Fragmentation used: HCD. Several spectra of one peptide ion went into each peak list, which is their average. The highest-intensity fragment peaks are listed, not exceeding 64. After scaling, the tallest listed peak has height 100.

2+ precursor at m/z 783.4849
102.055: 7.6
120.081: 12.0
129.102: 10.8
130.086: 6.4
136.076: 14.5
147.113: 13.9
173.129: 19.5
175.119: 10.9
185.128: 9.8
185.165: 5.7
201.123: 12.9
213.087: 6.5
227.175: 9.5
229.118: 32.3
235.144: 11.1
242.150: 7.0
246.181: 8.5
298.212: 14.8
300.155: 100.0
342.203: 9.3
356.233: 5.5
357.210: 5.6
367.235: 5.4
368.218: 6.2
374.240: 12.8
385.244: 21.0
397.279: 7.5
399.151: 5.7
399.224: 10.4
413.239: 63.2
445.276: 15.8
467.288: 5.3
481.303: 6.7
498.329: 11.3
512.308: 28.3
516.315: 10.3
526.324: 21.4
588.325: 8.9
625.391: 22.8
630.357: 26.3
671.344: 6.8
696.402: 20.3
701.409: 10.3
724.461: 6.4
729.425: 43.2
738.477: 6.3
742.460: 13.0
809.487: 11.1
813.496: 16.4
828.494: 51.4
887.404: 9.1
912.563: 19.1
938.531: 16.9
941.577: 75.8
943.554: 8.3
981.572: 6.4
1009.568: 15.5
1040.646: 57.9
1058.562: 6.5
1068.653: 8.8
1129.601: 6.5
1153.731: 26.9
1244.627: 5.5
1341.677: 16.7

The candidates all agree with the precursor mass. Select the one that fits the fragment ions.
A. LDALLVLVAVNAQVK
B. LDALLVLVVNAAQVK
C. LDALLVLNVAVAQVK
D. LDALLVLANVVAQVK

The answer is B. b and y ions with a match: 15 for A, 17 for B, 14 for C and 15 for D.

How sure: 0.99
Interpreted peaks: 129.102 is y_1-H2O, 130.086 is y_1-NH3, 147.113 is y_1, 185.128 is internal AL, 201.123 is a_2, 227.175 is internal LL, 229.118 is b_2, 246.181 is y_2, 298.212 is internal ALL, 300.155 is b_3, 356.233 is y_3-H2O, 357.210 is y_3-NH3, 374.240 is y_3, 385.244 is a_4, 397.279 is internal ALLV, 413.239 is b_4, 445.276 is y_4, 498.329 is a_5, 512.308 is y_10-NH3++, 516.315 is y_5, 526.324 is b_5, 625.391 is b_6, 630.357 is y_6, 729.425 is y_7, 738.477 is b_7, 828.494 is y_8, 941.577 is y_9, 1040.646 is y_10, 1153.731 is y_11